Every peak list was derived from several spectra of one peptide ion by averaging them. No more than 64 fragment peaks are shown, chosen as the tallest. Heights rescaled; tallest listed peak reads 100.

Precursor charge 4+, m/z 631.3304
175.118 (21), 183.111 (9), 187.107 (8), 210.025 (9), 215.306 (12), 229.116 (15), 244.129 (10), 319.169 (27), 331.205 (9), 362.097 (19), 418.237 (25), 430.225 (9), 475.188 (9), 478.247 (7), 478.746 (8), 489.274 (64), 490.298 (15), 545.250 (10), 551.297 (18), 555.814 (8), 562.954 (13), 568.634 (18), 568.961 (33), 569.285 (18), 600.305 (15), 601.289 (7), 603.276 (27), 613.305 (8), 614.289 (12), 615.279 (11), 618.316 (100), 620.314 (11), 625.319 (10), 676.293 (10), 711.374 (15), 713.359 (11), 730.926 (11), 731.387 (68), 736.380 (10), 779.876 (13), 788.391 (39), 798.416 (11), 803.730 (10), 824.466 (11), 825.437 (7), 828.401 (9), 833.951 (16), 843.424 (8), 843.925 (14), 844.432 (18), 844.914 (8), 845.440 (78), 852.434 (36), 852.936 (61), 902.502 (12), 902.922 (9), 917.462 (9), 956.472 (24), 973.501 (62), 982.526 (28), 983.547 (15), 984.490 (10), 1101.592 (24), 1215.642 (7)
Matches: {"LDAQQYHALTVGDKGTLSYKGTR": "90%"}
Modifications: none
Elemental formula: C110H176N32O36
Source protein: Uncharacterized protein YhhM (yhhM, P37615)
Protein positions: 89-111
Protein's organism: Escherichia coli
Ions assigned: 175.118 [y1+]; 229.116 [b2+]; 555.814 [y10++]; 711.374 [y6+]; 798.416 [y15++]; 803.730 [y22+++]; 824.466 [y7+]; 825.437 [y16-NH3++]; 833.951 [y16++]; 902.502 [y17++]; 982.526 [y9+]

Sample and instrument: The origin of the sample is Escherichia coli. Which fragmentation method? HCD.